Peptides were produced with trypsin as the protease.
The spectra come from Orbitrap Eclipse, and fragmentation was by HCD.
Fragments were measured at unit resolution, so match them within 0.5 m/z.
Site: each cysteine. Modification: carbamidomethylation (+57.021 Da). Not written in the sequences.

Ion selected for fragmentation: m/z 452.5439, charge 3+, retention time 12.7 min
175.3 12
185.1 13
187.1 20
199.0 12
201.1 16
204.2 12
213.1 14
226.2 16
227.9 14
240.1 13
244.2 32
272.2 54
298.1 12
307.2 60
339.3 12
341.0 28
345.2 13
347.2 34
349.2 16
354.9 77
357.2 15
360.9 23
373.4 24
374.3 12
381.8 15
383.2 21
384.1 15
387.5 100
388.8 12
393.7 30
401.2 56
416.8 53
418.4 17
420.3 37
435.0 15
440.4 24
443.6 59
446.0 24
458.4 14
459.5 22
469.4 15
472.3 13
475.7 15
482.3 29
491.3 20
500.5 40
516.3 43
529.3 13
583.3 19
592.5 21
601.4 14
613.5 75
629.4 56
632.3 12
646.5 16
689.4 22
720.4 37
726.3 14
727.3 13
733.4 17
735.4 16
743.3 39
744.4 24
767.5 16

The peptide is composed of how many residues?
Residue count: 11.

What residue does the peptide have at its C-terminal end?
R = arginine.

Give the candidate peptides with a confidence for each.
ERDVENPDEPR - 99%

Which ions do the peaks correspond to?
175.3 [y1 +R], 272.2 [y2 +P], 516.3 [y4 +DE], 307.2 [y5^2 +P], 629.4 [b5], 743.3 [b6 +N], 482.3 [b4-18], 472.3 [a4], 201.1 [b3^2 or y3^2], 383.2 [b3-18 or y3-18], 401.2 [y3 or b3], 469.4 [b8-18^2 or y8-18^2], 744.4 [b6 13C]

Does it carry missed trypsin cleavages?
It contains 1, located after R2.

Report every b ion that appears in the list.
b5 and b6.

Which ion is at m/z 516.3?
At m/z 516.3 the ion is y4, which denotes the last 4 residues (DEPR), charge 1+.